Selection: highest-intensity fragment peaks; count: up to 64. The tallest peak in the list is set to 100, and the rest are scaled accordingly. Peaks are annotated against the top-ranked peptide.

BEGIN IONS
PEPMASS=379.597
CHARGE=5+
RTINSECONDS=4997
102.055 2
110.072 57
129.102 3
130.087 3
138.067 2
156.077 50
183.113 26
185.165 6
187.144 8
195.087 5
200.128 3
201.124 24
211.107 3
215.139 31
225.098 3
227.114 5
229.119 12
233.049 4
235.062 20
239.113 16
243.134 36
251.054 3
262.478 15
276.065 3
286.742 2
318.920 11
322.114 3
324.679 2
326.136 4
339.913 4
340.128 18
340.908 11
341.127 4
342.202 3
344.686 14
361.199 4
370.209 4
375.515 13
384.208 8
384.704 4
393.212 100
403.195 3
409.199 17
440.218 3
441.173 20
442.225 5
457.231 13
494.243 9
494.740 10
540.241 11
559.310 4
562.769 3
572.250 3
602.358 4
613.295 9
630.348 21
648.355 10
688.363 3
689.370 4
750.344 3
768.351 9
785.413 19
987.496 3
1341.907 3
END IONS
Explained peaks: {"156.077": "y1+", "227.114": "y2+", "688.363": "y6+", "344.686": "y6++", "785.413": "y7+", "393.212": "y7++", "262.478": "y7+++", "494.243": "y9++", "562.769": "y10++", "375.515": "y10+++", "613.295": "y11++", "409.199": "y11+++", "442.225": "y12+++", "243.134": "b2+", "342.202": "b3+", "457.231": "b4+", "138.067": "y1-H2O+", "215.139": "a2+", "183.113": "int VT-H2O", "201.124": "int VT", "211.107": "int EV-H2O", "225.098": "int HS", "229.119": "int EV", "239.113": "int TH", "322.114": "int HSD-H2O", "340.128": "int HSD", "441.173": "int THSD", "559.310": "int PPRAH", "630.348": "int PPRAHA", "102.055": "immonium E", "110.072": "immonium H", "494.740": "y9++ 13C"}
Potential peptides:
  IEVDLVTHSDPPRAHAH 0.99
Matched intensity: 77%
Backbone bonds with an ion: 11 of 16
Protein: Nuclear factor NF-kappa-B p100 subunit (NFKB2, Q00653)
Location: 91-107
Stretches of unproven order: I1-E2, S9-D10, P12-H15

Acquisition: Sample from Homo sapiens. Sample details: material: colorectal tissue, microdissected cells (FFPE); clinical group: cancer. Ion dissociation was performed by HCD.